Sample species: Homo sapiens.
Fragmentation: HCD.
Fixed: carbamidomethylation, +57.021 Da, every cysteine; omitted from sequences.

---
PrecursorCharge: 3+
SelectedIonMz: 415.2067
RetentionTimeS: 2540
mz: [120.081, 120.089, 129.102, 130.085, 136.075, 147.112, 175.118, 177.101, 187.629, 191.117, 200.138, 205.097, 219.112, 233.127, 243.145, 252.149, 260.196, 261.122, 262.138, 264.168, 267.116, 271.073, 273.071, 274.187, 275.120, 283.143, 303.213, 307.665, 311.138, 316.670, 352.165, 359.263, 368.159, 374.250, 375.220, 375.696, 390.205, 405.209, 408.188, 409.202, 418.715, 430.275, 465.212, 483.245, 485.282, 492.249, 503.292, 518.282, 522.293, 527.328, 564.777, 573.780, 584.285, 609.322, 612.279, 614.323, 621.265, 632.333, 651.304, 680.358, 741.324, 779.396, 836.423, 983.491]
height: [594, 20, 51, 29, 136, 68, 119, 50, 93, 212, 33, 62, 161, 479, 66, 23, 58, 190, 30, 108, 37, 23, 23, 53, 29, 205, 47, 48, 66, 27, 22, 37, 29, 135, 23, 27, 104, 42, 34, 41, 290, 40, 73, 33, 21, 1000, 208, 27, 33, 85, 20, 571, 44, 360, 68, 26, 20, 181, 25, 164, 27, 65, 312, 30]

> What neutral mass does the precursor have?
Neutral mass: 1242.598 Da; formula: (m/z − 1.00728) × 3.

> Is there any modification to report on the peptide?
No, none.

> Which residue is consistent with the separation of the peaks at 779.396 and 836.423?
For a gap of 57.027, the match is glycine (G), with residue mass 57.021.

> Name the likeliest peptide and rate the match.
PYFGFEEAKR (near certain, 99%)

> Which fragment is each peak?
ion	m/z
y_1	175.118
y_2	303.213
y_3	374.250
y_3²⁺	187.629
y_4	503.292
y_4²⁺	252.149
y_5	632.333
y_5²⁺	316.670
y_6	779.396
y_6²⁺	390.205
y_7	836.423
y_7²⁺	418.715
y_8	983.491
y_8²⁺	492.249
y_9²⁺	573.780
b_2	261.122
b_3	408.188
b_4	465.212
b_5	612.279
b_6	741.324
y_4-H2O	485.282
y_4-H2O²⁺	243.145
y_5-H2O	614.323
y_5-H2O²⁺	307.665
y_8-H2O²⁺	483.245
y_9-H2O²⁺	564.777
a_2	233.127
a_5	584.285
parent-H2O³⁺	409.202
internal FG-CO	177.101
internal AK	200.138
internal FG	205.097
internal YF-CO	283.143
internal YF	311.138
internal FGF	352.165
internal YFG	368.159
imm. F	120.081
imm. Y	136.075